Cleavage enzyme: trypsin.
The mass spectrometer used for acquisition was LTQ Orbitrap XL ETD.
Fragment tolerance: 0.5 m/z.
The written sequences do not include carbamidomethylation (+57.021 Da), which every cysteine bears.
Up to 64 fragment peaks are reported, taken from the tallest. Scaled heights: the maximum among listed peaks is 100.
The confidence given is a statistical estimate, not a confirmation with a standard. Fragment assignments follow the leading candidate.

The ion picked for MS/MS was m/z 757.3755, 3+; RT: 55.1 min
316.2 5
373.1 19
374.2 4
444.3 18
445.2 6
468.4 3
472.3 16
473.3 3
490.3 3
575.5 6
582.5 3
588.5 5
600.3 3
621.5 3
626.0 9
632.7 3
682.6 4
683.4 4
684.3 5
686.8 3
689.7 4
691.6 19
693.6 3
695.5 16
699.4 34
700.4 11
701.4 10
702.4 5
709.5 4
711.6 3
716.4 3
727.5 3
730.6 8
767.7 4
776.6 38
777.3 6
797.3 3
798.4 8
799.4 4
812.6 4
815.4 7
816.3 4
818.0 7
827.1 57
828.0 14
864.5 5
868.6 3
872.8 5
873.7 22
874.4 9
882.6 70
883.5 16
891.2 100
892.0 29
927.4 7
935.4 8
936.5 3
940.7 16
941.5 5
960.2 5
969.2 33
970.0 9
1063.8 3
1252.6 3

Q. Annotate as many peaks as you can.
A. 316.2 -> b3-H2O, 373.1 -> b4-H2O, 374.2 -> b4-H2O M+1, 472.3 -> b5-H2O, 473.3 -> b5-H2O M+1, 490.3 -> b5, 575.5 -> y10(2+), 600.3 -> b6-H2O, 626.0 -> y11(2+), 691.6 -> y12(2+), 695.5 -> y19(3+), 711.6 -> y6, 776.6 -> y14(2+), 798.4 -> y7, 799.4 -> y7 M+1, 827.1 -> y15(2+), 891.2 -> y16(2+), 935.4 -> y8, 936.5 -> y8 M+1, 940.7 -> y17(2+), 969.2 -> y18(2+)

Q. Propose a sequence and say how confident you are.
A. EGFGVQTGLMTTIHSYTATQK
Confidence: 0.99

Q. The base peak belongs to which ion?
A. The ion at m/z 891.2 is y16(2+), corresponding to the last 16 residues (QTGLMTTIHSYTATQK), charge 2+.

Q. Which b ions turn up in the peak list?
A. b5.

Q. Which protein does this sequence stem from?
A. Glyceraldehyde-3-phosphate dehydrogenase, glycosomal (P22513), residues 181 to 201 (other genes whose proteins hold it: 8).